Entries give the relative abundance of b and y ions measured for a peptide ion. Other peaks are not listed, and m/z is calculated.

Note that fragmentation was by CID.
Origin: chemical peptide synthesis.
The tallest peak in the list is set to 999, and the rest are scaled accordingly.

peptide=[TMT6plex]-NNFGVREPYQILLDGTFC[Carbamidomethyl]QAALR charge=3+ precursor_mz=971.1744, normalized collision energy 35
344.213[10][b1] 359.240[20][y3] 359.687[10][y6++] 430.277[20][y4] 433.221[10][y7++]
458.256[30][b2] 459.261[40][b6++] 523.783[30][b7++] 558.336[20][y5] 572.309[10][b8++]
605.324[20][b3] 626.311[10][y11++] 653.841[30][b9++] 662.346[30][b4] 718.366[340][y6]
761.414[60][b5] 774.412[300][b11++] 803.424[20][y14++] 830.954[400][b12++] 865.435[60][y7]
884.956[40][y15++] 887.496[190][b13++] 917.515[40][b6] 933.483[30][y16++] 945.010[999][b14++]
973.520[10][b15++] 1023.504[569][y9] 1024.044[260][b16++] 1076.054[40][y18++] 1097.578[20][b17++]
1138.531[210][y10] 1154.099[20][y20++] 1177.594[10][b18++] 1227.634[40][y21++] 1241.623[40][b19++]
1251.615[100][y11] 1277.141[50][b20++] 1284.655[50][y22++] 1306.674[10][b9] 1312.660[50][b21++]
1364.699[70][y12] 1369.202[80][b22++] 1434.733[10][b10] 1477.783[30][y13] 1547.817[10][b11]
1605.842[20][y14] 1865.958[30][y16]

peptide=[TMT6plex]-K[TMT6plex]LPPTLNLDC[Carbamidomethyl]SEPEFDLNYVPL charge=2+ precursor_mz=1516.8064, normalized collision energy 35
587.428[209][b1] 700.512[418][b2] 797.565[23][b3] 914.008[174][b12++] 995.665[35][b5]
1027.056[151][b14++] 1100.590[116][b15++] 1108.749[128][b6] 1109.551[46][y9] 1158.103[511][b16++]
1206.604[35][y10] 1214.645[197][b17++] 1222.792[93][b7] 1271.667[790][b18++] 1335.647[128][y11]
1353.198[848][b19++] 1402.733[999][b20++] 1450.903[465][b9] 1582.709[23][y13] 1610.934[58][b10]
1697.736[81][y14] 1827.009[662][b12]

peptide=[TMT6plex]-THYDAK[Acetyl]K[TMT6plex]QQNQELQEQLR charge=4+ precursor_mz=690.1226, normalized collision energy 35
234.642[20][b2++] 288.203[60][y2] 316.174[40][b3++] 329.841[20][b6+++] 331.218[30][b1]
337.185[20][y5++] 373.687[270][b4++] 393.727[60][y6++] 409.206[90][b5++] 416.262[120][y3]
448.927[350][b7+++] 458.248[30][y7++] 468.277[250][b2] 491.614[300][b8+++] 494.258[300][b6++]
522.278[40][y8++] 534.300[420][b9+++] 545.304[360][y4] 572.314[629][b10+++] 579.299[90][y9++]
590.994[40][y12+++] 615.000[979][b11+++] 631.340[110][b3] 643.328[240][y10++] 647.695[150][y13+++]
658.014[769][b12+++] 671.374[170][y14+++] 672.887[539][b7++] 673.363[999][y5] 695.709[90][b13+++]
707.358[60][y11++] 709.717[20][y15+++] 736.917[400][b8++] 738.395[260][b14+++] 746.367[140][b4]
764.071[170][y16+++] 781.410[210][b15+++] 786.447[589][y6] 800.946[450][b9++] 809.757[80][y17+++]
817.404[90][b5] 824.096[170][b16+++] 857.967[390][b10++] 861.790[150][b17+++] 885.987[330][y12++]
915.489[410][y7] 921.997[60][b11++] 971.039[80][y13++] 986.518[240][b12++] 987.510[120][b6]
1006.558[170][y14++] 1043.060[60][b13++] 1043.548[220][y8] 1064.071[100][y15++] 1107.089[20][b14++]
1145.603[10][y16++] 1157.591[110][y9] 1171.611[10][b15++] 1285.650[20][y10] 1413.708[10][y11]

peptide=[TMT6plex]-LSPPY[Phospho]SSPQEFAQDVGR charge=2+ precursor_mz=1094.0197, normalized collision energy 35
331.209[120][y3] 343.254[150][b1] 430.286[599][b2] 446.236[40][y4] 525.254[10][y9++]
527.339[20][b3] 574.294[40][y5] 645.331[90][y6] 782.327[10][y13++] 792.400[250][y7]
830.854[80][y14++] 867.422[40][b5] 879.380[410][y15++] 921.442[140][y8] 922.896[90][y16++]
954.453[20][b6] 1041.486[140][b7] 1049.501[80][y9] 1138.538[10][b8] 1146.554[350][y10]
1233.586[120][y11] 1266.597[60][b9] 1320.618[90][y12] 1395.640[120][b10] 1542.708[70][b11]
1563.648[40][y13] 1613.745[50][b12] 1660.700[220][y14] 1741.804[70][b13] 1757.753[999][y15]
1844.785[220][y16] 1856.831[180][b14] 1955.899[40][b15]

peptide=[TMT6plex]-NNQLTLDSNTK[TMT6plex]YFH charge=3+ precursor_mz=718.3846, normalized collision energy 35
303.145[60][y2] 344.213[10][b1] 412.237[10][y4++] 458.256[10][b2] 462.761[30][y5++]
466.208[60][y3] 519.782[10][y6++] 563.298[320][y7++] 586.315[100][b3] 620.812[40][y8++]
677.354[30][y9++] 699.399[120][b4] 727.878[10][y10++] 784.420[20][y11++] 800.446[110][b5]
823.466[110][y4] 844.473[410][b11++] 905.470[20][y13++] 913.530[70][b6] 924.514[50][y5]
926.004[649][b12++] 999.538[999][b13++] 1028.557[290][b7] 1038.557[20][y6] 1115.589[30][b8]
1125.589[30][y7] 1229.632[20][b9] 1240.616[30][y8]

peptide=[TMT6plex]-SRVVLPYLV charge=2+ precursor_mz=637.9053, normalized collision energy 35
231.170[20][y2] 336.224[20][b4++] 392.766[60][b5++] 441.292[160][b6++] 473.303[20][b2]
491.286[60][y4] 522.824[629][b7++] 572.372[10][b3] 579.366[999][b8++] 604.370[20][y5]
671.440[50][b4] 784.524[230][b5] 1044.640[190][b7] 1157.724[20][b8]

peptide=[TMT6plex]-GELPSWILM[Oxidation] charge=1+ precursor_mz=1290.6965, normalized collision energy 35
416.234[80][b2] 529.318[250][b3] 626.371[20][b4] 713.403[100][b5] 762.385[100][y6]
875.470[40][y7] 899.482[420][b6] 1012.567[909][b7] 1125.651[999][b8]

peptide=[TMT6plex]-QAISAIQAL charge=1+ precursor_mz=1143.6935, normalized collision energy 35
358.229[80][b1] 429.266[160][b2] 542.350[310][b3] 629.382[270][b4] 700.419[609][b5]
786.472[10][y8] 813.503[959][b6] 941.562[999][b7] 1012.599[979][b8]

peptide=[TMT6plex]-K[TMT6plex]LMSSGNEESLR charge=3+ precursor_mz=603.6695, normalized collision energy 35
175.119[57][y1] 288.203[29][y2] 294.218[171][b1++] 350.760[257][b2++] 375.235[285][y3]
402.696[157][y7++] 416.280[271][b3++] 446.212[114][y8++] 459.796[128][b4++] 489.728[86][y9++]
503.312[86][b5++] 504.278[328][y4] 531.823[71][b6++] 587.428[71][b1] 588.844[243][b7++]
633.320[43][y5] 653.365[814][b8++] 700.512[43][b2] 717.887[999][b9++] 747.363[114][y6]
761.403[628][b10++] 804.385[185][y7] 817.945[342][b11++] 831.553[57][b3] 891.417[128][y8]
918.585[29][b4] 978.449[228][y9] 1109.489[86][y10] 1222.573[71][y11]

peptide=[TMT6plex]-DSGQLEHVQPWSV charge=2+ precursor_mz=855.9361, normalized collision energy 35
345.197[40][b1] 391.198[30][y3] 488.250[290][y4] 489.251[80][b3] 498.751[240][b7++]
548.285[140][b8++] 612.315[589][b9++] 616.309[80][y5] 617.309[100][b4] 660.841[50][b10++]
730.393[120][b5] 753.881[170][b11++] 797.397[190][b12++] 859.436[180][b6] 981.479[20][y8]
996.495[260][b7] 1094.563[30][y9] 1095.563[450][b8] 1222.621[30][y10] 1223.622[999][b9]
1366.675[30][y12]

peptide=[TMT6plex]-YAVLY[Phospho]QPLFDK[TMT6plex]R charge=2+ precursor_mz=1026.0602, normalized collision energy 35
393.234[90][b1] 464.271[200][b2] 532.377[999][y2] 563.339[290][b3] 647.404[90][y3]
676.423[250][b4] 688.352[10][y8++] 744.894[10][y9++] 794.472[200][y4] 829.947[50][y11++]
907.556[60][y5] 919.453[190][b5] 939.004[90][b11++] 1004.609[390][y6] 1047.511[280][b6]
1132.668[120][y7] 1144.564[30][b7] 1257.648[160][b8] 1375.697[100][y8] 1404.717[80][b9]
1488.781[130][y9] 1519.744[759][b10] 1587.850[80][y10] 1658.887[40][y11] 1877.001[40][b11]

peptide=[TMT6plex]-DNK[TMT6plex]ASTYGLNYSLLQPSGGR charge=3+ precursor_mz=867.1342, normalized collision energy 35
289.162[11][y3] 301.156[11][y6++] 345.197[118][b1] 357.698[11][y7++] 376.194[193][y4]
408.753[43][b3++] 414.240[11][y8++] 444.271[97][b4++] 457.756[21][y9++] 459.240[21][b2]
473.247[591][y5] 487.787[150][b5++] 538.311[140][b6++] 539.288[107][y10++] 596.309[21][y11++]
601.305[215][y6] 619.843[172][b7++] 648.353[559][b8++] 652.852[43][y12++] 681.362[21][y13++]
704.895[301][b9++] 714.389[354][y7] 761.917[999][b10++] 762.894[204][y14++] 813.418[86][y15++]
816.498[86][b3] 827.473[311][y8] 843.449[591][b11++] 886.965[301][b12++] 887.535[333][b4]
892.452[21][y17++] 914.505[473][y9] 943.507[398][b13++] 974.567[54][b5] 1000.049[591][b14++]
1064.078[827][b15++] 1071.081[11][y18++] 1075.615[64][b6] 1077.569[258][y10] 1112.604[43][b16++]
1128.103[247][y19++] 1156.120[11][b17++] 1184.631[21][b18++] 1191.612[279][y11] 1213.142[107][b19++]
1238.678[43][b7] 1295.700[43][b8] 1304.696[43][y12] 1361.717[140][y13] 1408.784[32][b9]
1522.827[21][b10] 1524.781[43][y14] 1625.828[21][y15] 1712.860[11][y16] 1783.897[21][y17]

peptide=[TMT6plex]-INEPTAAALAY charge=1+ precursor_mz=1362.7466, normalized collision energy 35
457.297[50][b2] 586.340[270][b3] 683.393[30][b4] 777.414[30][y8] 784.440[100][b5]
855.477[270][b6] 926.514[500][b7] 997.552[669][b8] 1110.636[959][b9] 1181.673[999][b10]